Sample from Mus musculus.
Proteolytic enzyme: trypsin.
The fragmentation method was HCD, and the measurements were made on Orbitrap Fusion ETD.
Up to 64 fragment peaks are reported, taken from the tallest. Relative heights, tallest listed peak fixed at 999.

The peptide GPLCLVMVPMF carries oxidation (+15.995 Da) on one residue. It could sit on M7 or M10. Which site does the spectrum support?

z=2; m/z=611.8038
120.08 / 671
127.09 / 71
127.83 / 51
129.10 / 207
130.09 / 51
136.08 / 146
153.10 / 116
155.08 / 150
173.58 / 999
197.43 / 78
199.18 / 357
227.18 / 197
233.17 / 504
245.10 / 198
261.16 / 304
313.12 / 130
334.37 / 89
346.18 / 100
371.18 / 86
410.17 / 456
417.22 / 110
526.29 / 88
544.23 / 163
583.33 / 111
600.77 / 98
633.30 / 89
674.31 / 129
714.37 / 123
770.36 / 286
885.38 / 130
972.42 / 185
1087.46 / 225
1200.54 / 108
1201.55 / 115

It sits on M10: GPLCLVMVPM(+15.99)F. Compatible with y2 at 313.12, y3 at 410.17 and b7 at 714.37: M10. Not compatible: M7.

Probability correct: 0.95
Annotation:
* 120.08 = imm(F)
* 127.09 = a2
* 155.08 = b2
* 313.12 = y2
* 346.18 = y3-CH4SO
* 371.18 = b4
* 410.17 = y3
* 583.33 = b6
* 714.37 = b7